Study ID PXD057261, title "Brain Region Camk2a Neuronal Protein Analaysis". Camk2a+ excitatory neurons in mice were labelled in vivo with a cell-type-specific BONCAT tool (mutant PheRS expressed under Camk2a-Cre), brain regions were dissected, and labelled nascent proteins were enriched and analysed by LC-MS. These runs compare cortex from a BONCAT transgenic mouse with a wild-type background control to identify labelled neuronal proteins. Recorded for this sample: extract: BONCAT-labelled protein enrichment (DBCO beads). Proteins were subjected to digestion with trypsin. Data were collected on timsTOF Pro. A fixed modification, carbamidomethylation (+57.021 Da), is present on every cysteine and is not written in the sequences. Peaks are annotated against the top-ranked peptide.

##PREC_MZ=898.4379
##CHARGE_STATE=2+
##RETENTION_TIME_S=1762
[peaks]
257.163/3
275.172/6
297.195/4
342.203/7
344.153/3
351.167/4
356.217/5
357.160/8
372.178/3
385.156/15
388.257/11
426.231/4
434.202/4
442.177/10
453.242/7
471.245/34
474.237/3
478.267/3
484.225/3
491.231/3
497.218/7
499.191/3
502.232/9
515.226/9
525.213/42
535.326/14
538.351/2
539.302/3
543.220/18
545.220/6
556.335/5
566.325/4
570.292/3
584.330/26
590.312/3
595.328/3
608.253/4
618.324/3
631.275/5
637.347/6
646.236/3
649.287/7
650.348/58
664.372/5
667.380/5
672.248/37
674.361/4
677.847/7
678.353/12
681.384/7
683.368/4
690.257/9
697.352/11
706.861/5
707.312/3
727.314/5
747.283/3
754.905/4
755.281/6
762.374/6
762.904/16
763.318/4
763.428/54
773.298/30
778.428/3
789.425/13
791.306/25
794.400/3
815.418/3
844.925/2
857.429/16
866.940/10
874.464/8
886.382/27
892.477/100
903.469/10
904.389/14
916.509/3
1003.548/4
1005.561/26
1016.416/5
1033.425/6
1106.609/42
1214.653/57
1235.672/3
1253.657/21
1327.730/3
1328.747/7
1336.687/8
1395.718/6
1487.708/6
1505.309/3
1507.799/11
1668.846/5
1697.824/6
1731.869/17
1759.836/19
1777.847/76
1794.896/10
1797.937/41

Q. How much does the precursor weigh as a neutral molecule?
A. The m/z less the proton mass (1.00728), all multiplied by 2, is 1794.861 Da.

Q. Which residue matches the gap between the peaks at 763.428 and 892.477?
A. The separation is 129.049, consistent with glutamate (E) at residue mass 129.043.

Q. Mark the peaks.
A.
ion	m/z
y2	275.172
y3	388.257
y4	535.326
y5	650.348
y6	763.428
y7	892.477
y8	1005.561
y9	1106.609
y10	1253.657
y11 2+	677.847
y13 2+	762.904
b3	385.156
b4	442.177
b5	543.220
b6	690.257
b7	791.306
b8	904.389
b9	1033.425
y2-H2O	257.163
y7-H2O	874.464
y10-H2O 2+	618.324
y11-H2O	1336.687
y12-H2O 2+	697.352
y13-NH3	1507.799
b5-H2O	525.213
b6-H2O	672.248
b7-H2O	773.298
b8-H2O	886.382
b9-NH3	1016.416
a3	357.160
a5	515.226
int(IEI)	356.217
int(IEID)	471.245
y11 2+ isotope	678.353

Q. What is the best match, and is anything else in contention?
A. (-17.03)-QCIGTM(+15.99)TIEIDFLQK (prob. 99%)